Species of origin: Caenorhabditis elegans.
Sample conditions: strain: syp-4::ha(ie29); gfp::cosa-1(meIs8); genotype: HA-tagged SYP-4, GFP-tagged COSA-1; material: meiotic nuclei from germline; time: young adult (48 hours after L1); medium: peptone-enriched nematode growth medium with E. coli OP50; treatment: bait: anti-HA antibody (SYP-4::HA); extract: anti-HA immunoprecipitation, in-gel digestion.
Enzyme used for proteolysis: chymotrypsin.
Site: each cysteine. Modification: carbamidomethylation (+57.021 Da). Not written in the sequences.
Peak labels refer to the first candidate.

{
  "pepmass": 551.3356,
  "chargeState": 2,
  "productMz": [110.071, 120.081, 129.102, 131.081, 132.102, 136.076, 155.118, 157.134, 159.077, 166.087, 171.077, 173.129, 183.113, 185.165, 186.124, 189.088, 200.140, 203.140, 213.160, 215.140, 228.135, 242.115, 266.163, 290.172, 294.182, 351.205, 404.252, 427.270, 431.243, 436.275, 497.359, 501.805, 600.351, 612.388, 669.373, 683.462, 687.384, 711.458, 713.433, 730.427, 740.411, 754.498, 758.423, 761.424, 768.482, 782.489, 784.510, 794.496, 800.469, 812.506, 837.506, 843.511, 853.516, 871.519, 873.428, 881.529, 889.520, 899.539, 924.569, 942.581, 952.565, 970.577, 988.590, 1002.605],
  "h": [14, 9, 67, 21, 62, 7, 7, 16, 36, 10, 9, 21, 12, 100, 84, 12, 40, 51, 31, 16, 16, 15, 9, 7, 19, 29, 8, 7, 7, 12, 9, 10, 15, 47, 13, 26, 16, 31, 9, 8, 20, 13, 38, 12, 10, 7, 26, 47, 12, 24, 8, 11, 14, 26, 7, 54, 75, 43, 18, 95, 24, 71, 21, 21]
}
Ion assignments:
  131.081 internal SA-CO
  132.102 y1
  159.077 internal SA
  171.077 internal TS-H2O
  185.165 a2
  189.088 internal TS
  203.140 y2
  213.160 b2
  290.172 y3
  497.359 b4
  501.805 y9^2
  612.388 b5
  683.462 a6
  711.458 b6
  761.424 y7
  784.510 a7
  794.496 b7-H2O
  812.506 b7
  881.529 b8-H2O
  889.520 y8
  899.539 b8
  942.581 a9
  952.565 b9-H2O
  970.577 b9
  1002.605 y9
What it could be:
#1 VLKRDVTSAL: 99%
Mods: none
Molecular formula: C48H88N14O15
Monoisotopic mass: 1100.6554 Da
Error: +1.2 ppm
Intensity explained: 58%
Bond coverage: 9 of 9
Protein match: Mitochondrial 2-oxoglutarate/malate carrier protein (misc-1, P90992)
Residues: 297-306
Protein's organism: Caenorhabditis elegans
Order not fixed by the main ion series: none